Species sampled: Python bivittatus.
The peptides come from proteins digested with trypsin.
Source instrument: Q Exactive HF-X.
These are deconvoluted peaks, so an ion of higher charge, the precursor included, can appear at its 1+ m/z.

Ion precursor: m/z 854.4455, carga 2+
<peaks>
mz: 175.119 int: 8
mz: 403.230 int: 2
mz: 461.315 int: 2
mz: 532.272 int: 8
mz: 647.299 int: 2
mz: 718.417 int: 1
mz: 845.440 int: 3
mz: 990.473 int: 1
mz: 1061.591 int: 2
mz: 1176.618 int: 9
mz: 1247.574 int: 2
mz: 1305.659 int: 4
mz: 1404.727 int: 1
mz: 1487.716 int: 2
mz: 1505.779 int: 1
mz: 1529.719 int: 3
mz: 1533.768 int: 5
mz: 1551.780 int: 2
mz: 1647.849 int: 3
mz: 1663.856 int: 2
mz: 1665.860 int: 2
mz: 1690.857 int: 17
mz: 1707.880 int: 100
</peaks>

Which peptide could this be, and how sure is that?
[+304.2071]-RAGELTEDEVER [0.99]

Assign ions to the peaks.
y1 at 175.119; y3 at 403.230; y4 at 532.272; y5 at 647.299; y8 at 990.473; y11 at 1247.574; b1 at 461.315; b4 at 718.417; b7 at 1061.591; b8 at 1176.618; b9 at 1305.659; b10 at 1404.727; b11 at 1533.768; a11 at 1505.779; parent-H2O++ at 845.440; parent at 1707.880

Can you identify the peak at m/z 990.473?
Ion y8 is the peak at m/z 990.473: the last 8 residues (LTEDEVER), charge 1+.

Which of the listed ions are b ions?
b1, b4, b7, b8, b9, b10 and b11.

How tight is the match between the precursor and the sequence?
Calculated m/z 854.4453 implies an error of +0.3 ppm.